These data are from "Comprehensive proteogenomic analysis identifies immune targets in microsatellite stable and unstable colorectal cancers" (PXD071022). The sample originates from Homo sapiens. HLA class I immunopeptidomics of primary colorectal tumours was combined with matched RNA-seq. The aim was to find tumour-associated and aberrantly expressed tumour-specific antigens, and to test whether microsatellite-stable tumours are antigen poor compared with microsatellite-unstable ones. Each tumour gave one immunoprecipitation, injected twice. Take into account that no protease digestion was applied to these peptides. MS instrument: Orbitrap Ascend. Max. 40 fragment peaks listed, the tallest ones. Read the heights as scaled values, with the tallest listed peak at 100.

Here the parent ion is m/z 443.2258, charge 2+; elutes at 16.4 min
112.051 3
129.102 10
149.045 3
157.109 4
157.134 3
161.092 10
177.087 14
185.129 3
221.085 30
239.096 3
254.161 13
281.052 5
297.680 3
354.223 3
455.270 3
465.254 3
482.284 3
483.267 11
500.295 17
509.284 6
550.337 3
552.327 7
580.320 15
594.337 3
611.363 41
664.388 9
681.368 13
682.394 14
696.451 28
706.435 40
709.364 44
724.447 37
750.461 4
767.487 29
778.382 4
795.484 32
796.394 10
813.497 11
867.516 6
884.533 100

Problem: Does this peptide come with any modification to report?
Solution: No modification to report.

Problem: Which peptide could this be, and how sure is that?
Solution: {"RPGPTAESA": "99%"}

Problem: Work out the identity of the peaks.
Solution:
- y2, 177.09
- b2, 254.16
- b5, 509.28
- b6, 580.32
- b7, 709.36
- b8, 796.39
- b8-H2O, 778.38
- a6, 552.33
- a7, 681.37

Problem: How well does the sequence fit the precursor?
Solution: Theoretical m/z = 443.2249, thus error = +2.1 ppm.